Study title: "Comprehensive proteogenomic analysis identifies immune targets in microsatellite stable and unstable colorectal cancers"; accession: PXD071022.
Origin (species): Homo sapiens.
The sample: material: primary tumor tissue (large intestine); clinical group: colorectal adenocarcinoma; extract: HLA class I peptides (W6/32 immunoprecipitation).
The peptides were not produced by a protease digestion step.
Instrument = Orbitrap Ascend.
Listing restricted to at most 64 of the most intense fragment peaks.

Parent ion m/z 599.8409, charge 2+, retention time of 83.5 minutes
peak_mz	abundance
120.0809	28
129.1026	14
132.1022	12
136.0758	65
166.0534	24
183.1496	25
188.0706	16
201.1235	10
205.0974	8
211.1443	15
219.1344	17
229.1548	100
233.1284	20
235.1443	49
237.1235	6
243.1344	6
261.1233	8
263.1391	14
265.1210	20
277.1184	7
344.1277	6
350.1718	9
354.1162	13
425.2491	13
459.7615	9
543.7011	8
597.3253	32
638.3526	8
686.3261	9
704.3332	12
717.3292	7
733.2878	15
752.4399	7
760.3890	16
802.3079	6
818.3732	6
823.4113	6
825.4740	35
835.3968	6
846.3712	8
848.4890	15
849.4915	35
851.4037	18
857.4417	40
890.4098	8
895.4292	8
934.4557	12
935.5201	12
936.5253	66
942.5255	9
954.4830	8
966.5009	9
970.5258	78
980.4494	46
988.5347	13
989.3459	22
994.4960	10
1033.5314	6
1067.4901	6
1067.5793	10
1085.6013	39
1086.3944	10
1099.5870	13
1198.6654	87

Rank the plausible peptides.
IPYPKEELPL
How sure: firm, 99%
Next best: -

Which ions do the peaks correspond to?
{"132.1022": "y1", "136.0758": "immonium Y", "183.1496": "a2", "211.1443": "b2", "229.1548": "y2", "597.3253": "internal PKEEL", "825.4740": "y7", "857.4417": "b7", "942.5255": "a8", "970.5258": "b8", "988.5347": "y8", "1067.5793": "b9"}

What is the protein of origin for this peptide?
PHD finger protein 13 (PHF13, Q86YI8), residues 42 to 51.